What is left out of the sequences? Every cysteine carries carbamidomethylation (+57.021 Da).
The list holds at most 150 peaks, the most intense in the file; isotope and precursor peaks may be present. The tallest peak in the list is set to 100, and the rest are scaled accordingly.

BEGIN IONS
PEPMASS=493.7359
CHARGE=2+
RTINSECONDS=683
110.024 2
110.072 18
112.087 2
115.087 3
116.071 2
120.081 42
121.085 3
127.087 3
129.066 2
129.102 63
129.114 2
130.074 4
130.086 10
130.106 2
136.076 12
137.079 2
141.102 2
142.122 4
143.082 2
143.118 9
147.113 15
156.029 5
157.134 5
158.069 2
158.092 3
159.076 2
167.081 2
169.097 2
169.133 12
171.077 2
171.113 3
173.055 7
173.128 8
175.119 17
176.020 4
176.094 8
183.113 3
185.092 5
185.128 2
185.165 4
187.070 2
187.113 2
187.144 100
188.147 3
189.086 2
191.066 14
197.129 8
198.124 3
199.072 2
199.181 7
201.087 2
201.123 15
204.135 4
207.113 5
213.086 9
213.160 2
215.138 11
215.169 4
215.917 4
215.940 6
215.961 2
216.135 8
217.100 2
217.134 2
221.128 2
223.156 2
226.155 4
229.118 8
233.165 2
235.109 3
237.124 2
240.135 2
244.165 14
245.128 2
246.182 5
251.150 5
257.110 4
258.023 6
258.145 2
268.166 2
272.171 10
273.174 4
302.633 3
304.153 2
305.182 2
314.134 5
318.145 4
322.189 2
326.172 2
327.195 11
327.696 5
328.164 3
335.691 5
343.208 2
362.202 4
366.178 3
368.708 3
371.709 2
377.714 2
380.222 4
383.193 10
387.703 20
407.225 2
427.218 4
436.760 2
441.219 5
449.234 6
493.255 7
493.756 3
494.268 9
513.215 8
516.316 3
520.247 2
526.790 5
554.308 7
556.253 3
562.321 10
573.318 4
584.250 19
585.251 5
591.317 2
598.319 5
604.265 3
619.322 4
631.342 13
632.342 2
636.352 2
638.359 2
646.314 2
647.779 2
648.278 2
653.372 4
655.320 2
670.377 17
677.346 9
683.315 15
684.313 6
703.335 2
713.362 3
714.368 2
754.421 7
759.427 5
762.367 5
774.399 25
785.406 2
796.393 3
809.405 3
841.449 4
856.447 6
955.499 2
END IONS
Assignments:
mz,ion
584.250,b5
110.072,Imm-H
683.315,b6
191.066,y2
513.215,b4
173.055,y2-H2O
684.313,b6 13C
585.251,b5 13C
251.150,b2
619.322,b6-CH4SO
257.110,b4++
556.253,a5
796.393,b7
366.178,b3
655.320,a6
785.406,y8-CH4SO
223.156,a2
304.153,y3
Assignment: HLDM[Oxidation]AVLDG
Match confidence: 70%
Other contenders: anything else (confidence 30%)

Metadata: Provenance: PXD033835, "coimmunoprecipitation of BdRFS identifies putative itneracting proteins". The sample derives from Brachypodium distachyon. Conditions of this sample: material: leaf; health: healthy; extract: co-immunoprecipitation eluate, in-gel trypsin digest. The protease here was trypsin. Mass spectrometer Q Exactive HF, fragmentation HCD.